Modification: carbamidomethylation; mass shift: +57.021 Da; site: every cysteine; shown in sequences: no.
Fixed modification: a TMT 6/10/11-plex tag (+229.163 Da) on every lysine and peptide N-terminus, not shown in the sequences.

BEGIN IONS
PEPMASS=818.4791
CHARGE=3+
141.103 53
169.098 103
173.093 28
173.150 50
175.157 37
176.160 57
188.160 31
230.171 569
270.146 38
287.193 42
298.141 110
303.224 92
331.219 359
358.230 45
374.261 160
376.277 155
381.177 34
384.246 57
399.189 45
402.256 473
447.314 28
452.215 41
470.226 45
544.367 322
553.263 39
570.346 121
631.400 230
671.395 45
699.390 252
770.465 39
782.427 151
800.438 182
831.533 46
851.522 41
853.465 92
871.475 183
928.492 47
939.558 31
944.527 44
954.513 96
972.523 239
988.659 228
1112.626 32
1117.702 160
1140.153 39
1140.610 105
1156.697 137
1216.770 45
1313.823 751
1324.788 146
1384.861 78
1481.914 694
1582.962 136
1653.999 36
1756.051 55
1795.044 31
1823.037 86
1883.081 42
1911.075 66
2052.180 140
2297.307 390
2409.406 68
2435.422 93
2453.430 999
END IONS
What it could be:
1) TAPAETATPAPVEKSPAK - 99%
Precursor mass error: +0.4 ppm
Explained intensity: 83%
Protein: Histone H1.5 (H1-5, P16401)
Protein positions: 4-21
Taxon: Homo sapiens
Specificity: one end was not made by the enzyme
Matched peaks: 376.277 is y1, 447.314 is y2, 544.367 is y3, 631.400 is y4, 988.659 is y5, 1117.702 is y6, 1216.770 is y7, 1313.823 is y8, 1384.861 is y9, 1481.914 is y10, 1582.962 is y11, 1653.999 is y12, 2052.180 is y16, 331.219 is b1, 402.256 is b2, 570.346 is b4, 699.390 is b5, 800.438 is b6, 871.475 is b7, 972.523 is b8, 1140.610 is b10, 1823.037 is b14, 384.246 is b2-18, 782.427 is b6-18, 853.465 is b7-18, 954.513 is b8-18, 303.224 is a1, 374.261 is a2, 671.395 is a5, 944.527 is a8, 1795.044 is a14, 2453.430 is precursor, 141.103 is internal-AP-28, 169.098 is internal-AP, 173.093 is internal-TA, 270.146 is internal-ATP, 298.141 is internal-PAE, 399.189 is internal-PAET, 470.226 is internal-PAETA, 770.465 is internal-PVEKS, 851.522 is internal-PAPVEK, 230.171 is tag ion

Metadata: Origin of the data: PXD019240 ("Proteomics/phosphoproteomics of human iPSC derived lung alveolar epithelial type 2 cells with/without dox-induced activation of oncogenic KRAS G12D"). Sample: Homo sapiens. Tryptic digestion, TMT 10-plex labelling of eight samples, pooling, basic reversed-phase HPLC into 12 fractions; each fraction analysed directly for proteome and after phosphopeptide enrichment; HCD on Q Exactive HF-X; MaxQuant/Andromeda peak lists. Conditions of this sample: strain: iPSC line with NKX2-1 GFP and SFTPC tdTomato reporters; material: iPSC-derived alveolar epithelial type 2 cells; genotype: doxycycline-inducible KRAS G12D in AAVS1; extract: whole proteome; tmt mix: doxycycline vs vehicle. Digestion of the proteins employed trypsin. Recorded on Q Exactive HF-X. Processing: isotope clusters collapsed and converted to charge 1; other peaks left as measured.